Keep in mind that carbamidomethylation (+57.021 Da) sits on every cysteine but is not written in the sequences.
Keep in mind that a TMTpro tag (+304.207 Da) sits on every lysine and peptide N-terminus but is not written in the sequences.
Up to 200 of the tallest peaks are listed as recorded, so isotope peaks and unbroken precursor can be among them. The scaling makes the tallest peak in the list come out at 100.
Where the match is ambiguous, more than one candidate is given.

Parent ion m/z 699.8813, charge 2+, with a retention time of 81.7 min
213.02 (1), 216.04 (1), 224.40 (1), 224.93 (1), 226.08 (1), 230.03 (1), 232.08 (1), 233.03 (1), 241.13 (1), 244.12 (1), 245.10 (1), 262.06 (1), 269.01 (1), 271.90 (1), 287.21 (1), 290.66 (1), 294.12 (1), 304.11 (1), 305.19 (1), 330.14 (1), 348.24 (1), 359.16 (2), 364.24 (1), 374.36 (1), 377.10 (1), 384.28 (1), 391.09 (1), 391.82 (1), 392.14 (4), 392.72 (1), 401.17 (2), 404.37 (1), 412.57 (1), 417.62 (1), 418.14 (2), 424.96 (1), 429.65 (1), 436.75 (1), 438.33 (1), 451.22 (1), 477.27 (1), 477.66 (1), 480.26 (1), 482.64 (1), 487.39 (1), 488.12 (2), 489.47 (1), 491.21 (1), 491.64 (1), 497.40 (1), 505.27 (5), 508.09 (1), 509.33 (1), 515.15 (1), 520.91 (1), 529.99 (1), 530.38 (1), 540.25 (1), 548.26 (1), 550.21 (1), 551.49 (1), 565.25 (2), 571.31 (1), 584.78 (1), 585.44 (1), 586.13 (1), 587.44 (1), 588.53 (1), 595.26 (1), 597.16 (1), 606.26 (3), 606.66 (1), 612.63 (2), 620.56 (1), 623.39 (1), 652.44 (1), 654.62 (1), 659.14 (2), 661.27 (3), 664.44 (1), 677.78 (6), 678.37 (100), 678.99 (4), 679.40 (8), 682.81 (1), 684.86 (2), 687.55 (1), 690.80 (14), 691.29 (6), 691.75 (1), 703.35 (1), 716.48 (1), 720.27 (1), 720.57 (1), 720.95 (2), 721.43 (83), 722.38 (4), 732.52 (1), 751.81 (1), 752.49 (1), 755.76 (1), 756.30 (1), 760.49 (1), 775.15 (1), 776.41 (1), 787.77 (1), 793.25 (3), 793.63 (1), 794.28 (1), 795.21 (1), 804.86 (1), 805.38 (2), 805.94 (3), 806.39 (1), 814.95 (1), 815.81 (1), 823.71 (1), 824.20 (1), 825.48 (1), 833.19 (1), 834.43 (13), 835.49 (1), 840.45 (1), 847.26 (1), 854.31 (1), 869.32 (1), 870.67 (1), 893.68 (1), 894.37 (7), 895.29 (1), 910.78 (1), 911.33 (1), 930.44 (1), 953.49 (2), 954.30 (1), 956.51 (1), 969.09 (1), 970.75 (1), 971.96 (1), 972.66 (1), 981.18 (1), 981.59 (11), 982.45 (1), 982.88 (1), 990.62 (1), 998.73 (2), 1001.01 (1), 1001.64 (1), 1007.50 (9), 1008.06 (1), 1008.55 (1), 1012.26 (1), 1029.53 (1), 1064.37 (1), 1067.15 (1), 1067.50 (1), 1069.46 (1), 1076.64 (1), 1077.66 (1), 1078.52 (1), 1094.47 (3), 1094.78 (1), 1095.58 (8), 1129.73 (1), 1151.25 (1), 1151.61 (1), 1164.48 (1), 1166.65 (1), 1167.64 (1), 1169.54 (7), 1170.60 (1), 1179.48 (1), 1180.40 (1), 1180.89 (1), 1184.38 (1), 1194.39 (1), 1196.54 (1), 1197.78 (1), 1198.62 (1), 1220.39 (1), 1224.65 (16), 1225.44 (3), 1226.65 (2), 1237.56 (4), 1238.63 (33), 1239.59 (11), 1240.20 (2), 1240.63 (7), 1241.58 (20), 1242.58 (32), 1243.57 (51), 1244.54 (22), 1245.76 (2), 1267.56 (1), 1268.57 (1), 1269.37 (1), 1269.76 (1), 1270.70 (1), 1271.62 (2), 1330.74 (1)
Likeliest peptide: SLTDLFNER
Reliability: almost certain
Modifications: only the fixed ones
Formula: C55[13C]7H100N14[15N]2O20
Theoretical neutral mass: 1397.7475 Da
Share of listed intensity explained: 46%
Bonds covered: 8 of 8
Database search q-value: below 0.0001
Taxon: Streptomyces formicae
Observed mass: 1397.748 Da
Order taken from the database: none
Fragment annotation: 565.25 y4, 678.37 y5, 793.25 y6, 894.37 y7, 1007.50 y8, 392.14 b1, 505.27 b2, 606.26 b3, 721.43 b4, 834.43 b5, 981.59 b6, 1095.58 b7, 1224.65 b8, 401.17 y3-NH3, 661.27 y5-NH3, 690.80 prec-H2O++, 722.38 b4 M+1, 835.49 b5 M+1, 895.29 y7 M+1, 982.45 b6 M+1

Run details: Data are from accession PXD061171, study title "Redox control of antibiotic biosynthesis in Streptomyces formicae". Source organism: Streptomyces formicae. Recorded for this sample: material: whole-cell biomass; medium: SFM agar; time: 5 days growth. Digest: trypsin. Note that the data were acquired on Orbitrap Eclipse with CID fragmentation. MS2 resolution: low (0.5 m/z tolerance).